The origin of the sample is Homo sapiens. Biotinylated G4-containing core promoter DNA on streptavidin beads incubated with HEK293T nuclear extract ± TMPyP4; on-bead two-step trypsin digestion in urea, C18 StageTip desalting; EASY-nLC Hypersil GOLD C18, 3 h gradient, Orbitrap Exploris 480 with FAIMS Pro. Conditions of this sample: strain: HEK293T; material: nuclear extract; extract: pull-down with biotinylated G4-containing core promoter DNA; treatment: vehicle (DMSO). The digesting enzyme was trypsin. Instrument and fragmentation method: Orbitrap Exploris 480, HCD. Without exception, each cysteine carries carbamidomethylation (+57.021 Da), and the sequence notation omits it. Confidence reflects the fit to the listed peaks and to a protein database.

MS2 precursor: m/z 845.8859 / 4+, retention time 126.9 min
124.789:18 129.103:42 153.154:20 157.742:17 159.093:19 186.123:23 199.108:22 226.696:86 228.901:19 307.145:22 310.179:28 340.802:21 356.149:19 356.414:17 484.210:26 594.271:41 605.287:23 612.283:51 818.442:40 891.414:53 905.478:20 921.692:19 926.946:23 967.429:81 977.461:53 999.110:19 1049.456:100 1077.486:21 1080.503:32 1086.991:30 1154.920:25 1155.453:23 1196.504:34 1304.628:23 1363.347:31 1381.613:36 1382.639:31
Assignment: LHEMTPEEIESMTASVDVGKFPCDQLECK
Est. probability: 0.90
Mods: only the fixed ones; Elemental formula: C142H226N36O51S4; Calculated monoisotopic mass: 3379.5081 Da; Backbone bonds with an ion: 11 of 28; Source protein: Zinc finger protein 292 (ZNF292, O60281); Measured neutral mass: 3379.514 Da
Fragment annotation:
129.103 y(1)-H2O
186.123 internal-GK
199.108 internal-TP
307.145 y(2)
356.149 internal-PEE
484.210 b(8)²⁺
594.271 b(5)-H2O
605.287 b(10)²⁺
612.283 b(5)
891.414 y(15)²⁺
926.946 y(16)²⁺
967.429 b(8)
977.461 y(17)²⁺
1049.456 y(8)
1077.486 y(19)-H2O²⁺
1080.503 b(9)
1196.504 y(9)
1381.613 y(11)